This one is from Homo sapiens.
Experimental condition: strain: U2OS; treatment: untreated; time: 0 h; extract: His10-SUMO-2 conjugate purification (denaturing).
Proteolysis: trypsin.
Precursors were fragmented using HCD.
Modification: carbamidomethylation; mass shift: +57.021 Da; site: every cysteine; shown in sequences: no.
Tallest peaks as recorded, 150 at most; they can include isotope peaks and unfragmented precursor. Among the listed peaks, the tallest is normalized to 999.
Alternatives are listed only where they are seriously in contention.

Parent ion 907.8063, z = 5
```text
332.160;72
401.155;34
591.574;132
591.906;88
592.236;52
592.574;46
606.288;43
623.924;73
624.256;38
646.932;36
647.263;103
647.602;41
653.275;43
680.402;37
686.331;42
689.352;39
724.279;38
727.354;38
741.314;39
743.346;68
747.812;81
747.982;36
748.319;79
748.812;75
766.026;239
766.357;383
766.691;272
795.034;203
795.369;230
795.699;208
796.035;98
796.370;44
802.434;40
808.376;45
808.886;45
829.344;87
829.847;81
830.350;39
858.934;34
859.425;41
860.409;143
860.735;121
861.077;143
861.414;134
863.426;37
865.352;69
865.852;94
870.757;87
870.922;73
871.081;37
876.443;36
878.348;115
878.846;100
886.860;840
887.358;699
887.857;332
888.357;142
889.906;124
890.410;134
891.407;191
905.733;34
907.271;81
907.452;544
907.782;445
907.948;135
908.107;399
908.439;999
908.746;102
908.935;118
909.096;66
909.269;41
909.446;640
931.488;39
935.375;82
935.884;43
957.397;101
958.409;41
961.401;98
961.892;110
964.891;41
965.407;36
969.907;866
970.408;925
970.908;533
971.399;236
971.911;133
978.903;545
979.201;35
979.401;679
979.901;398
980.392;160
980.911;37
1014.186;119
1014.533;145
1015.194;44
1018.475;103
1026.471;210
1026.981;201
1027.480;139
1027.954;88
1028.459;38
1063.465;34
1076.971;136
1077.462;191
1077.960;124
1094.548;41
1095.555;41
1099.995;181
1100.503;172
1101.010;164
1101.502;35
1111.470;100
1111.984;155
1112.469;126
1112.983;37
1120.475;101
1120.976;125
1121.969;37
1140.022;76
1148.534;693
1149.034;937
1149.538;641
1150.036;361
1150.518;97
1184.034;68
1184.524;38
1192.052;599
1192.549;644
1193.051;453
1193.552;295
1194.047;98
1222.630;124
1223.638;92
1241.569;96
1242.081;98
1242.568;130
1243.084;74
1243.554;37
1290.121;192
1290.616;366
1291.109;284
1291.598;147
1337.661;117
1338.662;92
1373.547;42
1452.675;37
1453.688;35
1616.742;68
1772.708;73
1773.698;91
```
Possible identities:
* (+43.01)-GHYGHECPEREVYDPSPVSPFICYYDDKYEIQEREK | secure
Mods: carbamylation on the N-terminus
Formula: C200H284N52O66S2
Calculated mass: 4533.9907 Da
Precursor mass error: +1.0 ppm
Share of listed intensity explained: 68%
Bond coverage: 21 of 35
Protein's organism: Homo sapiens
Fragment annotation: y5 (689.352), y6 (802.434), y7 (931.488), y8 (1094.548), y9 (1222.630), y10 (1337.661), y11 (1452.675), y12^2+ (808.376), y13^2+ (889.906), y15^2+ (1026.471), y16^2+ (1099.995), y17^2+ (1148.534), y17^3+ (766.026), y18^2+ (1192.052), y18^3+ (795.034), y19^2+ (1241.569), y20^2+ (1290.121), y20^3+ (860.409), b3 (401.155), b6 (724.279), b12^2+ (747.812), b13^2+ (829.344), b14 (1772.708), b14^2+ (886.860), b14^3+ (591.574), b15^2+ (935.375), b15^3+ (623.924), b16^2+ (978.903), b18^2+ (1076.971), b19^2+ (1120.475), y14-NH3^2+ (961.401), y17-NH3^2+ (1140.022), b14-NH3^2+ (878.348), b16-H2O^2+ (969.907), b19-H2O^2+ (1111.470), b19-NH3^2+ (1111.984), SPF internal (332.160), b14^3+ isotope (591.906), b14^3+ 2nd isotope (592.236), b14^3+ 3rd isotope (592.574), b15^3+ isotope (624.256), b12^2+ isotope (748.319), y17^3+ isotope (766.357), y17^3+ 2nd isotope (766.691), y18^3+ isotope (795.369), y18^3+ 2nd isotope (795.699), y18^3+ 3rd isotope (796.035), b13^2+ isotope (829.847), b13^2+ 2nd isotope (830.350), b14-NH3^2+ isotope (878.846), b14^2+ isotope (887.358), b14^2+ 2nd isotope (887.857), b14^2+ 3rd isotope (888.357), y13^2+ isotope (890.410), b15^2+ isotope (935.884), b16-H2O^2+ isotope (970.408), b16-H2O^2+ 2nd isotope (970.908), b16^2+ isotope (979.401), b16^2+ 2nd isotope (979.901), y15^2+ isotope (1026.981), y15^2+ 2nd isotope (1027.480), y8 isotope (1095.555), y16^2+ isotope (1100.503), y16^2+ 2nd isotope (1101.010), b19^2+ isotope (1120.976), y17^2+ isotope (1149.034), y17^2+ 2nd isotope (1149.538), y17^2+ 3rd isotope (1150.036), y18^2+ isotope (1192.549), y18^2+ 2nd isotope (1193.051), y18^2+ 3rd isotope (1193.552), y9 isotope (1223.638), y19^2+ isotope (1242.081), y20^2+ isotope (1290.616), y20^2+ 2nd isotope (1291.109), y10 isotope (1338.662), y11 isotope (1453.688), b14 isotope (1773.698)